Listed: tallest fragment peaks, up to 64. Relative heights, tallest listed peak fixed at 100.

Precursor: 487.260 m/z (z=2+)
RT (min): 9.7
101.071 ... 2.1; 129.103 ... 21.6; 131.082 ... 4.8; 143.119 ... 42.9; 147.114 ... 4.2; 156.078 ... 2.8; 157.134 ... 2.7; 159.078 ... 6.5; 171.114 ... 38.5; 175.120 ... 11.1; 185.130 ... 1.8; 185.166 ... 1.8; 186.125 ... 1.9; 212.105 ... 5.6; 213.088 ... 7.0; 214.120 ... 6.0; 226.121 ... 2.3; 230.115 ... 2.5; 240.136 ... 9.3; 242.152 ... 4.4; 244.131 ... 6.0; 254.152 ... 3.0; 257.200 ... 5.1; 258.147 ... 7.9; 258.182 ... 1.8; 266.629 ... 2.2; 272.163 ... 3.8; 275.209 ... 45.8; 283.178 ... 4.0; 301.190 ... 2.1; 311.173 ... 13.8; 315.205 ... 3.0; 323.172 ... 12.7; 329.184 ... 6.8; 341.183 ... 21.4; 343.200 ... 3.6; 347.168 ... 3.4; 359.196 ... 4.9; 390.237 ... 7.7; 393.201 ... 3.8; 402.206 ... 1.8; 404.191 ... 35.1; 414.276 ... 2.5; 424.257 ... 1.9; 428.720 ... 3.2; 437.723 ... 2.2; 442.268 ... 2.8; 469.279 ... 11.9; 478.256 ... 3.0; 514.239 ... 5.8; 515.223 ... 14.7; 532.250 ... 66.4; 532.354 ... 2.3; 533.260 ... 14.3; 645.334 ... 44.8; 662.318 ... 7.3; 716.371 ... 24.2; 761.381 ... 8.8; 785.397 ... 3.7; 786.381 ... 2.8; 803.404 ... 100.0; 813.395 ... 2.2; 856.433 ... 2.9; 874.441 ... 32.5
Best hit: VASAIQGGN(+0.98)R
Probability correct: 95%
Calculated monoisotopic mass: 972.4989 Da
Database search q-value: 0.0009
Neutral mass: 972.505 Da
Stretches of unproven order: G8-N9
Marked peaks: 101.071 imm. Q, 131.082 int(AS-CO), 143.119 a2, 157.134 int(AI-CO), 159.078 int(AS), 171.114 b2, 175.120 y1, 185.130 int(AI), 212.105 int(ASA-H2O), 230.115 int(ASA), 240.136 b3-H2O, 242.152 int(IQ), 254.152 int(SAI-H2O), 258.147 b3, 266.629 y5(2+), 272.163 int(SAI), 301.190 a4, 311.173 b4-H2O, 323.172 y6(2+), 329.184 b4, 343.200 int(ASAI), 347.168 y3, 393.201 y8-H2O(2+), 402.206 y8(2+), 404.191 y4, 414.276 a5, 424.257 b5-H2O, 428.720 y9-H2O(2+), 437.723 y9(2+), 442.268 b5, 478.256 parent-H2O(2+), 515.223 y5-NH3, 532.250 y5, 645.334 y6, 716.371 y7, 785.397 y8-H2O, 786.381 y8-NH3, 803.404 y8, 856.433 y9-H2O, 874.441 y9

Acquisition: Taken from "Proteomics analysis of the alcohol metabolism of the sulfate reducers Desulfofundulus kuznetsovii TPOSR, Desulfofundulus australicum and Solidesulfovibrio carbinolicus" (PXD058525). The protease used was trypsin. The fragmentation method was HCD, and the measurements were made on Orbitrap Exploris 480.